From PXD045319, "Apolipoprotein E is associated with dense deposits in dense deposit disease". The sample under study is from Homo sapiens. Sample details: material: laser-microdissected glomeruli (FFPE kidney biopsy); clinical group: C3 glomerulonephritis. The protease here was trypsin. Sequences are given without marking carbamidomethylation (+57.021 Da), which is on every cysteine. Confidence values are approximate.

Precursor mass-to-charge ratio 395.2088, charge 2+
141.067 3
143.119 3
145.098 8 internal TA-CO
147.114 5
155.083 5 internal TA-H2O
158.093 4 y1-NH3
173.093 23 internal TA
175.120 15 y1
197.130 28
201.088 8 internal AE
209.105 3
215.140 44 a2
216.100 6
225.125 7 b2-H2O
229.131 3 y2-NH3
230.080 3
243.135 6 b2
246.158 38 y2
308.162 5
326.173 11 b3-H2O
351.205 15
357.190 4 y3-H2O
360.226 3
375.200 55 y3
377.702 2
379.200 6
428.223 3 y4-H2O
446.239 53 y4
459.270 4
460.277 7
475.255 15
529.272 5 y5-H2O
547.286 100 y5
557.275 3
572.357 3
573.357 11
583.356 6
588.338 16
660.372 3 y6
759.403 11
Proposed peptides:
  ELTAEAR (99%)
Modified residues: none | Molecular formula: C32H56N10O13 | Theoretical neutral mass: 788.4028 Da | Precursor mass error: +0.3 ppm | Bond coverage: 6 of 6 | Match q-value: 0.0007 | Protein's organism: Homo sapiens | Neutral mass: 788.403 Da | Residues the ladder does not order: none